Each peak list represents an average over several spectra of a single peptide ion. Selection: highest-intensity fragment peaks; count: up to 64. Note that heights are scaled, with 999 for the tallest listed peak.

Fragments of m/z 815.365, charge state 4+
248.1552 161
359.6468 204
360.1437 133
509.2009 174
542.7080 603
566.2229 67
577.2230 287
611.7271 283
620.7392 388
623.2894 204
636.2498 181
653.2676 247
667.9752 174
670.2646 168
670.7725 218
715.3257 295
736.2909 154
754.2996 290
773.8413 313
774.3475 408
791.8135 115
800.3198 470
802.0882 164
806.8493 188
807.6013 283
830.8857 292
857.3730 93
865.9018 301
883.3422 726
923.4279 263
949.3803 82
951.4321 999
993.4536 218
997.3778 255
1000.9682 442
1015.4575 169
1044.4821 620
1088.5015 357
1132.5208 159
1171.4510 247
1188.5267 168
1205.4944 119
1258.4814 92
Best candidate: HNEGAGSTENSSSVGNALSESLN[Deamidated]GATAAGHSDTK (fairly confident, 90%)
Modified residues: deamidation on N23
Elemental formula: C128H204N42O58
Calculated mass: 3257.4305 Da
Bonds covered: 15 of 33
Order taken from the database: H1-A5, S7-T8, G15-N16, S19-N23, G24-A27, A28-D32, T33-K34
Matched peaks: y2 (248.16); y7 (715.33); y11 (1015.46); y16 2+ (773.84); y18 2+ (865.90); y20 2+ (951.43); y21 2+ (1000.97); y22 2+ (1044.48); y25 2+ (1188.53); b5 (509.20); b6 (566.22); b8 (754.30); b9 (883.34); b10 (997.38); b11 2+ (542.71); b12 (1171.45); b13 (1258.48); b17 2+ (800.32); y18-NH3 2+ (857.37); b8-H2O (736.29); b12-H2O 2+ (577.22); b13-H2O 2+ (620.74); b14-H2O 2+ (670.26); b14-NH3 2+ (670.77); b17-NH3 2+ (791.81); y16 2+ iso1 (774.35)

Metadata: The sample comes from Zea mays. Spectra were acquired by CID fragmentation.